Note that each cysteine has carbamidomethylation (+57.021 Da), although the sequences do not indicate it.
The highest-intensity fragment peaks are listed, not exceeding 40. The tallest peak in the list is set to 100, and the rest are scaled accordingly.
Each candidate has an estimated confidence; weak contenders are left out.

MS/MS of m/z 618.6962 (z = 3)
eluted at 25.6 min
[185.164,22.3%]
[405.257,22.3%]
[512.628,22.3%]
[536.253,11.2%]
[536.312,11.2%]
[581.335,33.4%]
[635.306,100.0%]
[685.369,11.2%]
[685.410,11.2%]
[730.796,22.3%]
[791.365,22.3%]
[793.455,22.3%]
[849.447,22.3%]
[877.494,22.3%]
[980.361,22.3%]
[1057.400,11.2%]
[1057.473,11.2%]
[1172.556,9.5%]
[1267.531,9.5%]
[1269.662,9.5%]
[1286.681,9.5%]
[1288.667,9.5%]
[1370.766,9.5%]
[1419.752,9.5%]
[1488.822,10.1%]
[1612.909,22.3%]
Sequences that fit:
* IKQDPVLALKIEEVMK (low)
Observed mass: 1853.067 Da
Fragment matches: 635.306 y5 | 685.410 y12(2+) | 1612.909 y14

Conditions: Conditions of this sample: organism: Schwanniomyces etchellsii; strain: CECT 11406; material: yeast cells. Protease for the digest: trypsin. Tandem mass spectra were obtained on TripleTOF 6600+.